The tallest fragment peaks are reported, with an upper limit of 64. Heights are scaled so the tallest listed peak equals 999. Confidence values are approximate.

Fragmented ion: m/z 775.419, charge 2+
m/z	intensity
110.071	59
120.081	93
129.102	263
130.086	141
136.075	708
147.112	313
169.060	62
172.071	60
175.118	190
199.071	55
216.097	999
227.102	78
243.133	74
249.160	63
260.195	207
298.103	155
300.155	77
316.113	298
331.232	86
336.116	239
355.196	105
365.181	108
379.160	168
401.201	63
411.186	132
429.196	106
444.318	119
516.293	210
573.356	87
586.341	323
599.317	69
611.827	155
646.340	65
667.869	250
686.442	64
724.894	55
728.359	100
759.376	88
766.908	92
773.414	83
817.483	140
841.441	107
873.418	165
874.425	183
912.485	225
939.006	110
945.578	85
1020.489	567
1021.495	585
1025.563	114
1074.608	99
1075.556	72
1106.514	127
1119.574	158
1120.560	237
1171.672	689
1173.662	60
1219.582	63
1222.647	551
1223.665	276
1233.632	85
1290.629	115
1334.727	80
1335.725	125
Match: TNYPEKMLELAIK
Conf.: confident
Lower-ranked matches: none in contention
Modified residues: none
Elemental formula: C70H116N16O21S
Calculated monoisotopic mass: 1548.8222 Da
Cleavages seen: 12 of 12
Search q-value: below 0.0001
Organism: Bacillus atrophaeus
Precursor neutral mass: 1548.823 Da
Annotated peaks: 216.097 (b2), 136.075 (immonium Y), 1171.672 (y10), 586.341 (y10++), 147.112 (y1), 129.102 (y1-H2O), 667.869 (y11++), 260.195 (y2), 379.160 (b3), 130.086 (y1-NH3), 817.483 (y7), 1106.514 (b9), 1335.725 (y11 13C), 444.318 (y4), 1290.629 (b11), 355.196 (PEK internal), 728.359 (PEKMLE internal), 1074.608 (y9), 766.908 (precursor-NH3++), 573.356 (y5), 331.232 (y3), 945.578 (y8), 1334.727 (y11), 227.102 (PE internal), 243.133 (LE internal), 599.317 (PEKML internal), 686.442 (y6), 199.071 (b2-NH3), 724.894 (y12++)

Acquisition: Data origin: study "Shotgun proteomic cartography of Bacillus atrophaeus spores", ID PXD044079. Organism: Bacillus atrophaeus ATCC 9372. The sample: strain: ATCC 9372; material: spores; extract: SDS-PAGE single band, trypsin digest. The digest was prepared with trypsin. These spectra were measured on Q Exactive HF.